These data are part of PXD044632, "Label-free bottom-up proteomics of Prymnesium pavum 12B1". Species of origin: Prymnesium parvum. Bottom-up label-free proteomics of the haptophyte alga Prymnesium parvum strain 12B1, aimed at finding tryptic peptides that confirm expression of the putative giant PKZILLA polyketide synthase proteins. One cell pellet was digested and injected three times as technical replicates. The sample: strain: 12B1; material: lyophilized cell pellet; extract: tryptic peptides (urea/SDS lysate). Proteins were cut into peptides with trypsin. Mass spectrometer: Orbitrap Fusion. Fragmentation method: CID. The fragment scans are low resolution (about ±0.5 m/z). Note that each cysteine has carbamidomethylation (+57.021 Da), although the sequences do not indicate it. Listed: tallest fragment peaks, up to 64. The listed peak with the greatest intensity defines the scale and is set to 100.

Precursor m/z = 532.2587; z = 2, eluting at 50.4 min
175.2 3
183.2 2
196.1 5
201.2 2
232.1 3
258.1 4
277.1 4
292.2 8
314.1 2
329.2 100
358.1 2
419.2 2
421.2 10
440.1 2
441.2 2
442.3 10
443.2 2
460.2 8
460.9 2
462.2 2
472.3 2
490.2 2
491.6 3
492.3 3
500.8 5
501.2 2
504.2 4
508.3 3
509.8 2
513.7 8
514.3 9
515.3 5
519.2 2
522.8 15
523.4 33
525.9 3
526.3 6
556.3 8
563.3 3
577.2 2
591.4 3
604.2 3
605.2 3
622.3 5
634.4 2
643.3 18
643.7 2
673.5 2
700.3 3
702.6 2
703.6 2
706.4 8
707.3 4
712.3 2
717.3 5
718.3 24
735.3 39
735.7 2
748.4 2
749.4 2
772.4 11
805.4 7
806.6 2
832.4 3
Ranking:
  SGFESNIPGR	0.99
PTMs: none | Chemical formula: C45H70N14O16 | Share of listed intensity explained: 67% | Bond coverage: 8 of 9 | Measured neutral mass: 1062.503 Da
Peak identities:
175.2 → y1
232.1 → y2
292.2 → b3
329.2 → y3
421.2 → b4
442.3 → y4
443.2 → y4 iso1
460.2 → y8++
490.2 → b5-H2O
508.3 → b5
523.4 → precursor-H2O++
556.3 → y5
604.2 → b6-H2O
605.2 → b6-NH3
622.3 → b6
643.3 → y6
717.3 → b7-H2O
718.3 → b7-NH3
735.3 → b7
772.4 → y7
832.4 → b8